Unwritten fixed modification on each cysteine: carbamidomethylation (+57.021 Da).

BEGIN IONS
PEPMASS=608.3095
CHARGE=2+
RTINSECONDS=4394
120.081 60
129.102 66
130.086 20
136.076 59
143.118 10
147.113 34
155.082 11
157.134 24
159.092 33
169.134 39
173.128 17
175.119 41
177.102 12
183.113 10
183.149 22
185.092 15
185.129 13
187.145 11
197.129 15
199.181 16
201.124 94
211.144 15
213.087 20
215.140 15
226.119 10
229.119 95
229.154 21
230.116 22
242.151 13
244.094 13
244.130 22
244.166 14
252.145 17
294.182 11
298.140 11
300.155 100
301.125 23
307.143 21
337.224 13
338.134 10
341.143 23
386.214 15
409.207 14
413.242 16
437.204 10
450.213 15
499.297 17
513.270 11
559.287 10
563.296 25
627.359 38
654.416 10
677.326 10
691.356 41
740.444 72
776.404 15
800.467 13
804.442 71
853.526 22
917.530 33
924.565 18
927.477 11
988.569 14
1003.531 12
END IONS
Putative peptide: PDQVVEQICK
Confidence: leaning, 75%
Not ruled out: something else [doubtful, 25%]
Neutral mass: 1214.604 Da
Matched peaks:
129.102	y1-H2O
147.113	y1
341.143	b3
307.143	y2
213.087	b2
130.086	y1-NH3
185.092	a2
776.404	y6
1003.531	y8
677.326	y5

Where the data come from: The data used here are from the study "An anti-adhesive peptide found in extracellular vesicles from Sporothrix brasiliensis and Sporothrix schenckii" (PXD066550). Taxon: Sporothrix sp. The protein sample was treated with trypsin for digestion. The instrument in this experiment was Orbitrap Exploris 480; ions were fragmented by HCD.